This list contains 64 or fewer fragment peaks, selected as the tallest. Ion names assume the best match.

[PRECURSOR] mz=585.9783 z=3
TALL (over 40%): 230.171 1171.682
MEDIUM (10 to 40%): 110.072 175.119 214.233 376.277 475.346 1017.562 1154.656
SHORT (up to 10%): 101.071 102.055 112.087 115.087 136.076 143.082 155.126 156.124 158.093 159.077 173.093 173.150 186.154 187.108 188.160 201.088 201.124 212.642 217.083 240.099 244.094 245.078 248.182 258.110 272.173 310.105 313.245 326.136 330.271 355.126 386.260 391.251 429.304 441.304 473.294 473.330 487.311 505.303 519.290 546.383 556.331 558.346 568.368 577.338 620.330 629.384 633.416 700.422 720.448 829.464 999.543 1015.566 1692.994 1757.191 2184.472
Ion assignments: 376.28 -> y1 +K[+229.1629], 475.35 -> y2 +V, 546.38 -> y3 +A, 633.42 -> y4 +S, 720.45 -> y5 +S, 505.30 -> b2 +K[+229.1629]M[+15.9949], 620.33 -> b3 +D, 441.30 -> b2-CH4SO, 556.33 -> b3-CH4SO, 330.27 -> a1, 102.06 -> imm E, 230.17 -> whole tag
Potential peptides:
  K[+229.1629]M[+15.9949]DETDASSAVK[+229.1629] [probable, 85%]
  [+229.1629]-KM[+15.9949]DETDASSAVK[+229.1629] [outside chance, 10%]
Localization is not certain.
Precursor error: +0.3 ppm; Backbone bonds with an ion: 7 of 11; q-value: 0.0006; Species: Homo sapiens

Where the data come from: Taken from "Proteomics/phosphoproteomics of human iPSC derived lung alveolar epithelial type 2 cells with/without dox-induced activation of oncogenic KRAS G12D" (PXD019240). The origin of the sample is Homo sapiens. Experimental condition: strain: iPSC line with NKX2-1 GFP and SFTPC tdTomato reporters; material: iPSC-derived alveolar epithelial type 2 cells; genotype: doxycycline-inducible KRAS G12D in AAVS1; extract: whole proteome; tmt mix: doxycycline vs vehicle. Enzyme: trypsin. Measured on Q Exactive HF-X. Fragments with a clear isotope pattern were recalculated as singly charged ions.